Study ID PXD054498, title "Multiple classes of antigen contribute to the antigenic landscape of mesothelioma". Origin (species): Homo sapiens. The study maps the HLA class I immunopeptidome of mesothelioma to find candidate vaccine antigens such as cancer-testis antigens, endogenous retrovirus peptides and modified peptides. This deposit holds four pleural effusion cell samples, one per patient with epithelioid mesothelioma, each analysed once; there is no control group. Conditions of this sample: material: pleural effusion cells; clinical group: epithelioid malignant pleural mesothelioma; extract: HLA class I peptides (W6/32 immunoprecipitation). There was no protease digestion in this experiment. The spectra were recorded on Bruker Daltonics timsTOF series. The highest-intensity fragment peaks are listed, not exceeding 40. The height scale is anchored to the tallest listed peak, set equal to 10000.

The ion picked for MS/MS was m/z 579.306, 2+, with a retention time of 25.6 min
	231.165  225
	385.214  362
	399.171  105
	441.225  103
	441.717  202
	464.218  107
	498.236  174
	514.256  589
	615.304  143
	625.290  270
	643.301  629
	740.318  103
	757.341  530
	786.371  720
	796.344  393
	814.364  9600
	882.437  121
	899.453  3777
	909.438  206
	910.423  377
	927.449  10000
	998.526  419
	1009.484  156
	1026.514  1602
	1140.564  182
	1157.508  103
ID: REVEENGIVL
Reliability: 99%
Lower-ranked matches: none in contention
Mods: none
Elemental formula: C49H84N14O18
Theoretical neutral mass: 1156.6088 Da
Matched intensity: 97%
Backbone bonds with an ion: 7 of 9
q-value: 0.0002
Species: Homo sapiens
Observed mass: 1156.597 Da
Residues the ladder does not order: R1-V3
Ions assigned: 231.165 = y2, 385.214 = b3, 399.171 = b7-NH3++, 464.218 = b8++, 514.256 = b4, 615.304 = a5, 625.290 = b5-H2O, 643.301 = b5, 740.318 = b6-NH3, 757.341 = b6, 786.371 = a7, 796.344 = b7-H2O, 814.364 = b7, 899.453 = a8, 909.438 = b8-H2O, 910.423 = b8-NH3, 927.449 = b8, 998.526 = a9, 1009.484 = b9-NH3, 1026.514 = b9